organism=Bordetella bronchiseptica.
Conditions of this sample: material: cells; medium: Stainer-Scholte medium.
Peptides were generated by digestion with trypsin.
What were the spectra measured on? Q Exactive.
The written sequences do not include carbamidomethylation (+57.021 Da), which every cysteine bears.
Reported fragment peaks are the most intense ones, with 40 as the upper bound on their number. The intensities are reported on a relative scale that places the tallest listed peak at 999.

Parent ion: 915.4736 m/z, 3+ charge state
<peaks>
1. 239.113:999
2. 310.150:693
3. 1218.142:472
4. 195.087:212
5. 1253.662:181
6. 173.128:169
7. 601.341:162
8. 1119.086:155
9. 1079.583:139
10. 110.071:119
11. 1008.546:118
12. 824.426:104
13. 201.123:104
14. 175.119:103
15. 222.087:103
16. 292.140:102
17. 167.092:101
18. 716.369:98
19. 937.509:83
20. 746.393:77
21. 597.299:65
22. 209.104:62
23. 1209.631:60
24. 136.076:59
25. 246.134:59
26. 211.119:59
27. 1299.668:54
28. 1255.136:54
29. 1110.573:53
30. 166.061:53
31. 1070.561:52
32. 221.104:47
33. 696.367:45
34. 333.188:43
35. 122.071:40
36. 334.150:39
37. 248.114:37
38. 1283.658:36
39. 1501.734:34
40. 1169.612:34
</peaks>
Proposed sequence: THAPTPPAASNFLRPIIEDDLQANR
Certainty: 0.90
Theoretical neutral mass: 2743.4042 Da
Error: -1.9 ppm
Matched intensity: 66%
Cleavages seen: 9 of 24
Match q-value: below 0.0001
Protein's organism: Bordetella bronchiseptica
Measured neutral mass: 2743.399 Da
Residues the ladder does not order: T1-H2, P7-R14, P15-D19, L21-N24
Identified fragments:
110.071: imm(H)
175.119: y1
209.104: int(HA)
211.119: a2
221.104: b2-18
239.113: b2
292.140: b3-18
310.150: b3
601.341: y5
716.369: y6
1070.561: y19^2+
1110.573: y20-17^2+
1119.086: y20^2+
1169.612: y21^2+
1209.631: y22-17^2+
1218.142: y22^2+
1253.662: y23^2+
1283.658: y11